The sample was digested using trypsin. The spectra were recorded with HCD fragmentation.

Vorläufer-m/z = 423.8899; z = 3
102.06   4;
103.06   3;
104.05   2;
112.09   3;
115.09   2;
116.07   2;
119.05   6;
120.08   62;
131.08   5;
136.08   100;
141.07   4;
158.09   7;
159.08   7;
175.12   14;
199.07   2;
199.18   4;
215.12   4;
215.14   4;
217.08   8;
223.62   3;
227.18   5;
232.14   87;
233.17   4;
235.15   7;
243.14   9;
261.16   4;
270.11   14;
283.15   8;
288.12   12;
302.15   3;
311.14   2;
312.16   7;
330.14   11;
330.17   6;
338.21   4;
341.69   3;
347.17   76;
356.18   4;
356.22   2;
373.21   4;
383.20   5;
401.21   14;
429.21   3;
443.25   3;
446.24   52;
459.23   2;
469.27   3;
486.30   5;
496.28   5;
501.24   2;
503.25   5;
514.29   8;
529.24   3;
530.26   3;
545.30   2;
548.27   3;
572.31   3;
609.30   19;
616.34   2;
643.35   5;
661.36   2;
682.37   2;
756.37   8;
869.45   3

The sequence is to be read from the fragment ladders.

Precursor at m/z 423.8899 and 3+, hence neutral mass 1268.648 Da.

From the C-terminus, the y series, with water plus one proton (19.018) as its origin:
y1 175.12: +156.10 = R
y2 232.14: +57.02 = G
y3 347.17: +115.03 = perhaps D
y4 446.24: +99.07 = V
y5 609.30: +163.06 = Y
y6 756.37: +147.07 = F
y7 869.45: +113.08 = L/I
From the last y ion to the intact peptide (MH+): 400.21 = a gap of unknown composition

b fragments, read from the N-terminus, starting with one proton (1.007):
b2 159.08: +158.07 = possibly A + S, or G + T
b3 288.12: +129.04 = E
b4 401.21: +113.09 = L/I
b5 514.29: +113.08 = L/I
b6 661.36: +147.07 = F

So far the sequence reads {158.07}ELLFYV{115.03}GR, with masses in place of the unread parts. L = Leu or Ile.

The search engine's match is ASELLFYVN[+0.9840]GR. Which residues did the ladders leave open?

158.07 Da is AS, whose residues add up to 158.069.
115.03 Da is N[+0.9840], whose residues add up to 115.027.
Whole peptide: calculated 1268.640 Da, measured 1268.648.

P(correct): 0.99
Labelled peaks: 175.12 y1, 232.14 y2, 347.17 y3, 446.24 y4, 223.62 y4++, 609.30 y5, 756.37 y6, 869.45 y7, 159.08 b2, 288.12 b3, 401.21 b4, 514.29 b5, 661.36 b6, 158.09 y1-NH3, 215.12 y2-NH3, 330.14 y3-NH3, 429.21 y4-NH3, 141.07 b2-H2O, 270.11 b3-H2O, 383.20 b4-H2O, 496.28 b5-H2O, 643.35 b6-H2O, 131.08 a2, 373.21 a4, 486.30 a5, 199.07 int SE-H2O, 199.18 int LL-CO, 217.08 int SE, 227.18 int LL, 233.17 int LF-CO, 243.14 int EL, 261.16 int LF, 283.15 int FY-CO, 311.14 int FY, 338.21 int ELL-H2O, 356.22 int ELL, 443.25 int SELL, 102.06 immonium E, 112.09 immonium R-NH3, 120.08 immonium F, 136.08 immonium Y